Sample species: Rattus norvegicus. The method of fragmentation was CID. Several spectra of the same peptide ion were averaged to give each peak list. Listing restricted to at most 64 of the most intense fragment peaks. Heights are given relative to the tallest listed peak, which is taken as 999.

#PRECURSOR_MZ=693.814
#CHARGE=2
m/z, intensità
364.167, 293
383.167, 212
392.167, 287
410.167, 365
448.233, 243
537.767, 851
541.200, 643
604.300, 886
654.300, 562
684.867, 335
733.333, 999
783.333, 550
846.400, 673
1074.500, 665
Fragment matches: 604.300 (y6); 733.333 (y7 +E); 846.400 (y8 +I); 1074.500 (y10 +PM); 537.767 (y10^2+); 410.167 (b5); 541.200 (b6 +M); 654.300 (b7 +I); 783.333 (b8 +E); 392.167 (b5-H2O)
Sequence: Q(-17.03)GGSPMIEGVDDAK (0.90)
Mods: cyclisation to pyroglutamate on Q1
Formula: C57H91N15O23S
Explained intensity: 86%
Source protein: Unconventional myosin-Va (Myo5a, Q9QYF3)
Protein's organism: Rattus norvegicus
Residues whose order the peaks leave open: Q1-S4, G9-K14